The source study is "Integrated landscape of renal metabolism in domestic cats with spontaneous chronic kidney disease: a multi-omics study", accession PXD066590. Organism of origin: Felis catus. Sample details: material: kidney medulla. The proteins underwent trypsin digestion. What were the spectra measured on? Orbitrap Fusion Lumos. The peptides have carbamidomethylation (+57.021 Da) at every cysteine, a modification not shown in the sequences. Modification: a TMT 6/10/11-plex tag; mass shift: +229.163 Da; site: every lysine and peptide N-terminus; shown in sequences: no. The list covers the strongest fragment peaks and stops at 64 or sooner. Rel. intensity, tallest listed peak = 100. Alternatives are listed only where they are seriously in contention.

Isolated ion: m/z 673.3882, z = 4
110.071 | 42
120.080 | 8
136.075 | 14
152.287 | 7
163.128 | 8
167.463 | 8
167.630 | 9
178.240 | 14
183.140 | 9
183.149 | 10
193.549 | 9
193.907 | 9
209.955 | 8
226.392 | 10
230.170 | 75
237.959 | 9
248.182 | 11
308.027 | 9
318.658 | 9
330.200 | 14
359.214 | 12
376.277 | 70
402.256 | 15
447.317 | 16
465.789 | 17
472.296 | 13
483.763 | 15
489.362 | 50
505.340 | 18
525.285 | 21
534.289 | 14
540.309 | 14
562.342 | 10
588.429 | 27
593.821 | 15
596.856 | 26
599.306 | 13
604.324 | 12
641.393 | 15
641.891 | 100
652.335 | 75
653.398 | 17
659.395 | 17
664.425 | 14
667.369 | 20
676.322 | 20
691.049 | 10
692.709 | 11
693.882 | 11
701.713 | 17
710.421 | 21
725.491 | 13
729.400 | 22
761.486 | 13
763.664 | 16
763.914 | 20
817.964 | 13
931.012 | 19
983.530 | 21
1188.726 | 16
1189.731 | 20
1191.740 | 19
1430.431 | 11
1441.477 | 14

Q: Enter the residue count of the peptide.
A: 17 amino acid residues.

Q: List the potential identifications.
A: TKDEFLINSQTTEHVIK (prob. 0.99)

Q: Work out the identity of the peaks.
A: y1 (376.28); y2 (489.36); y3 (588.43); y4 (725.49); b3++ (402.26); b5++ (540.31); b6++ (596.86); b7++ (653.40); b8++ (710.42); b10++ (817.96); b13++ (983.53); b14+++ (701.71); Imm-H (110.07); Imm-F (120.08); tag ion (230.17)

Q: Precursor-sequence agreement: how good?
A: With a calculated m/z of 673.3888, the error comes to -0.8 ppm.

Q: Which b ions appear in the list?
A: b3, b5, b6, b7, b8, b10, b13 and b14.

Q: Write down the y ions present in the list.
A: y1, y2, y3 and y4.

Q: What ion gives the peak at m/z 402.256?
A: You are looking at b3++ at m/z 402.256, which corresponds to the first 3 residues (TKD), charge 2+.